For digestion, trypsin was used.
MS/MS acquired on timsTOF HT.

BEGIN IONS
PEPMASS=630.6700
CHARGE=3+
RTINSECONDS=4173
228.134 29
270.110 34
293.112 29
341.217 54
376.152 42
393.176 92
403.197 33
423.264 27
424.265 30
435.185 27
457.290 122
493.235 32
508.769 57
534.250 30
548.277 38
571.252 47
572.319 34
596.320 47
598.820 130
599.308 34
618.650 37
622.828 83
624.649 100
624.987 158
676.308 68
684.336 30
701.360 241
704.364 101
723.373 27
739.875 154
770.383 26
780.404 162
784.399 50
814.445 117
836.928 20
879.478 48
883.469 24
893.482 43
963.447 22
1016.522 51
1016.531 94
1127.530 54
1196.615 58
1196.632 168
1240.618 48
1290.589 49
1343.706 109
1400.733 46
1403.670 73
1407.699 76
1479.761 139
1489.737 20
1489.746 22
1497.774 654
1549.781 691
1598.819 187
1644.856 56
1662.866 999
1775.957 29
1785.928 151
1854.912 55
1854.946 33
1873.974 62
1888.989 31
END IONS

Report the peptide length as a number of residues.
Residue count: 16.

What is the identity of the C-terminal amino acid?
K = lysine.

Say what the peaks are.
423.264 (y3 +YLK), 723.373 (y5 +HY), 780.404 (y6 +G), 879.478 (y7 +V), 1016.531 (y8 +H), 508.769 (y8^2), 622.828 (y10^2 +EV), 1407.699 (y11 +Y), 704.364 (y11^2), 739.875 (y12^2 +A), 1549.781 (y13 +A), 1662.866 (y14 +L), 1775.957 (y15 +L), 228.134 (b2 +NL), 341.217 (b3 +L), 1644.856 (y14-H2O), 624.987 (precursor-NH3^3), 293.112 (internal YE), 435.185 (internal AAYE)

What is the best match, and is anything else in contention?
1. NLLAAYEVHVGHYYLK - firm
Another precursor seems to contribute: QYTPGFPGDLIEDGPKR [z=3] - 393.176 (b3), 457.290 (y4), 572.319 (y5), 701.360 (y6), 814.445 (y7), 1196.632 (y11), 1497.774 (y14), 1598.819 (y15)